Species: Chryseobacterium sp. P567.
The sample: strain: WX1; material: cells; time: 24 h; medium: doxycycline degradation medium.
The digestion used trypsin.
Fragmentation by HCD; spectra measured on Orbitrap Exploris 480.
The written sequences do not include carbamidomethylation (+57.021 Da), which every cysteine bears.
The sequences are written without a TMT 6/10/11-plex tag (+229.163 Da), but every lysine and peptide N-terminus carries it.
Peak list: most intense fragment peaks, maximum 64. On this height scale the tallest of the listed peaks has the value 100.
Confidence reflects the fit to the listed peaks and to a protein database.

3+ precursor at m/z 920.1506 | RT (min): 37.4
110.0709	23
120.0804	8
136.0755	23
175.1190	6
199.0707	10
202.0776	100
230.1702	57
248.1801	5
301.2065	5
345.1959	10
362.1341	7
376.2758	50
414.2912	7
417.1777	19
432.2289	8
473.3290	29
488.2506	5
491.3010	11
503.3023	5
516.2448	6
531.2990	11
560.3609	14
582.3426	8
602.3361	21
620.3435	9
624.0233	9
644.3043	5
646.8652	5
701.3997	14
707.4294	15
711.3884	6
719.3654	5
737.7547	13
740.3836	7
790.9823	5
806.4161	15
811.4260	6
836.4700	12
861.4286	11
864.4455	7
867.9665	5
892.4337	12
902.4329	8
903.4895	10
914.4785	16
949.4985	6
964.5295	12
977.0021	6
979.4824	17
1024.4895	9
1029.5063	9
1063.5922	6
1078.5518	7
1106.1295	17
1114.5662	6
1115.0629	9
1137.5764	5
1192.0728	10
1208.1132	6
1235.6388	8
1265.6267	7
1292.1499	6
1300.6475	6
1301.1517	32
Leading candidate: DSVAVCYLAEEEKWEDK
ID confidence: 90%
Modified residues: only the fixed ones
Chemical formula: C114[13C]12H195N24[15N]3O39S
Precursor error: +5.8 ppm
Cleavages seen: 15 of 16
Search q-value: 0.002
Protein: RNA methyltransferase (EU348_22010, A0A411DTJ9)
Order not fixed by the main ion series: A9-E10
Assignments: cleaved tag (230.1702), y1 (376.2758), immonium Y (136.0755), b4 (602.3361), y4 (806.4161), b5 (701.3997), b3 (531.2990), b6 (861.4286), y2 (491.3010), b1 (345.1959), b16^2+ (1192.0728), y3 (620.3435), b7 (1024.4895), y14^2+ M+1 (1115.0629), y12^2+ (1029.5063), y5^2+ (582.3426), b2 (432.2289), y9^2+ (811.4260), y14^2+ (1114.5662), y11^2+ (949.4985), b13^2+ (977.0021), y7^2+ (711.3884), b8 (1137.5764), y10^2+ (867.9665), a3 (503.3023), y6^2+ (646.8652)